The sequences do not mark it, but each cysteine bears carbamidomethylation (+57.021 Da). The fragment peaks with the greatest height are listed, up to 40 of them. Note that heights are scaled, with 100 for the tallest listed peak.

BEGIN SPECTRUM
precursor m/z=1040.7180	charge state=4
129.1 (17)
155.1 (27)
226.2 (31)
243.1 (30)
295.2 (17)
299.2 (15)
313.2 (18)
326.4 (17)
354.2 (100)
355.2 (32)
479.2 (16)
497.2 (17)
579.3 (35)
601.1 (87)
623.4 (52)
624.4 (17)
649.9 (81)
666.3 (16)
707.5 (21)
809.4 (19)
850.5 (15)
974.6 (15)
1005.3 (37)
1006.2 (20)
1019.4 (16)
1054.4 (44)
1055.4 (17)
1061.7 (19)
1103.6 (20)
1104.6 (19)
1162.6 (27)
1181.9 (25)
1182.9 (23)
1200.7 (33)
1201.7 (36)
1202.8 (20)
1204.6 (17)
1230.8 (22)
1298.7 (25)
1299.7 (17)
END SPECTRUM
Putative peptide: unknown
Neutral mass: 4158.843 Da

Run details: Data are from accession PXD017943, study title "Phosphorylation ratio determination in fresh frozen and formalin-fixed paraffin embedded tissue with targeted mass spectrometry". The specimen is from Homo sapiens. Experimental condition: material: fresh frozen brain tissue; clinical group: normal brain. Measurements were performed with Orbitrap Fusion Lumos as the instrument. Low-resolution MS/MS; allow 0.5 m/z on fragment masses.